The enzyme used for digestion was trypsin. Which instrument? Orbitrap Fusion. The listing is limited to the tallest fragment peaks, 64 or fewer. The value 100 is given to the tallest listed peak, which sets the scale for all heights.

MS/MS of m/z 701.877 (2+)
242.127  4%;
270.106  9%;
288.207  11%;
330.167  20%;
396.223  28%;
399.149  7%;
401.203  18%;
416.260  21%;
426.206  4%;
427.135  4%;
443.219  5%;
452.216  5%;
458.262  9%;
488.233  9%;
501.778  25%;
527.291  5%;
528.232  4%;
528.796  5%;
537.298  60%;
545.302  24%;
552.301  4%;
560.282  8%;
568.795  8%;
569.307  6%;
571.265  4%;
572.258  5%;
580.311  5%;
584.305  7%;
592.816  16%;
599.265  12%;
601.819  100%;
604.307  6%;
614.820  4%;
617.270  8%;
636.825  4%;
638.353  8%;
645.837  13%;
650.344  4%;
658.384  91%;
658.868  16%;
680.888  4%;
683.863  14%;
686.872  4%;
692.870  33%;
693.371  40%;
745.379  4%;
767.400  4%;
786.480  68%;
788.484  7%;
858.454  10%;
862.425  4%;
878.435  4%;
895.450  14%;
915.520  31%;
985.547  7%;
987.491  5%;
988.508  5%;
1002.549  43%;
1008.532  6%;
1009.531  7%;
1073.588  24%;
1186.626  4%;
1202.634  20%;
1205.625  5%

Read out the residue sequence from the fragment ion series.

The precursor sits at m/z 701.877 with charge 2+, so the neutral mass is 1401.739 Da.

y series, C-terminal residue first, counted from water plus a proton (19.018):
y2 288.207: +269.189 = possibly L/I + R
y3 416.260: +128.053 = Q
y4 545.302: +129.042 = E
y5 658.384: +113.082 = L/I
y6 786.480: +128.096 = K
y7 915.520: +129.040 = E
y8 1002.549: +87.029 = S
y9 1073.588: +71.039 = A
y10 1202.634: +129.046 = E
Subtracting the last y ion from MH+: 200.11 = possibly L/I + S, or T + V

b ions read from the N-terminal end; the starting point is a proton (1.007):
b(n) 330.167: +329.160 = an open gap
b(n) 401.203: +71.036 = A
b(n) 488.233: +87.030 = S
b(n) 617.270: +129.037 = E
b(n) 745.379: +128.109 = K
b(n) 858.454: +113.075 = L/I
b(n) 987.491: +129.037 = E
Taking water and the last b ion from MH+ leaves 397.25 = an open gap

What the steps support is [200.11 Da]EASEKLEQ[269.189 Da]; they leave the rest open. I and L are not distinguished.

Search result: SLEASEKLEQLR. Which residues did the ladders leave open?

200.11 = SL (calculated 200.116)
269.189 = LR (calculated 269.185)
Whole peptide: calculated 1401.746 Da, measured 1401.739.

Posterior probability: 99%
Labelled peaks:
- 288.207: y2
- 330.167: b3
- 401.203: b4
- 416.260: y3
- 458.262: y7++
- 488.233: b5
- 501.778: y8++
- 527.291: y4-H2O
- 537.298: y9++
- 545.302: y4
- 592.816: y10-H2O++
- 599.265: b6-H2O
- 601.819: y10++
- 614.820: b11++
- 617.270: b6
- 658.384: y5
- 692.870: precursor-H2O++
- 693.371: precursor-NH3++
- 745.379: b7
- 786.480: y6
- 858.454: b8
- 915.520: y7
- 987.491: b9
- 1002.549: y8
- 1073.588: y9
- 1202.634: y10